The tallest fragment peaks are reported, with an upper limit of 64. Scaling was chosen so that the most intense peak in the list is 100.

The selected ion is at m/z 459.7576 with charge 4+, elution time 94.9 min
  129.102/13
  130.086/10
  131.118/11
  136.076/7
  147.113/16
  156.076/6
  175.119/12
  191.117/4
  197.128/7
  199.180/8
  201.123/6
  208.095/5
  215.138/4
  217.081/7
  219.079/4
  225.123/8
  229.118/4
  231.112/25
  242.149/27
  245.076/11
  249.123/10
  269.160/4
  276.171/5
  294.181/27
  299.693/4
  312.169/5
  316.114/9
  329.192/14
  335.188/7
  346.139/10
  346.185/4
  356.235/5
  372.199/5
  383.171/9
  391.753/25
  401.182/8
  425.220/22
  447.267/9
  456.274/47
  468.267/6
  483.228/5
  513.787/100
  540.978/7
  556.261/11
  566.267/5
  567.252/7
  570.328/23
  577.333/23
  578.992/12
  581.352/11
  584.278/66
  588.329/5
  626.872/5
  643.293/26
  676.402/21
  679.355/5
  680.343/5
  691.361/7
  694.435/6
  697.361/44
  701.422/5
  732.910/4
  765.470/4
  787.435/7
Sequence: TNRPDLIDEALLRPGR
Confidence in the match: firm
Competing matches: -
Monoisotopic mass: 1835.0013 Da
Precursor mass error: -0.0 ppm
Cleavages seen: 12 of 15
Protein: Vesicle-fusing ATPase (Nsf, P46460)
Position in protein: 373-388
Ions assigned:
* 175.119 = y1
* 201.123 = int DL-CO
* 217.081 = int DE-CO
* 229.118 = int DL
* 245.076 = int DE
* 299.693 = y5^2
* 312.169 = y3-NH3
* 316.114 = int DEA
* 329.192 = y3
* 356.235 = y6^2
* 372.199 = b3
* 391.753 = y7^2
* 447.267 = y8-H2O^2
* 456.274 = y8^2
* 468.267 = y4-NH3
* 483.228 = int NRPD
* 513.787 = y9^2
* 540.978 = y14^3
* 566.267 = b5-H2O
* 567.252 = b5-NH3
* 570.328 = y10^2
* 578.992 = y15^3
* 581.352 = y5-NH3
* 584.278 = b5
* 626.872 = y11^2
* 679.355 = b6-H2O
* 694.435 = y6-NH3
* 697.361 = b6
* 732.910 = y13^2
* 765.470 = y7-NH3

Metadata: The analysed material came from Mus musculus. Sample details: material: whole brain; genotype: wild type (Grb2 fl/fl control). Proteins were proteolysed with trypsin. Precursors were fragmented using HCD; instrument: Q Exactive Plus.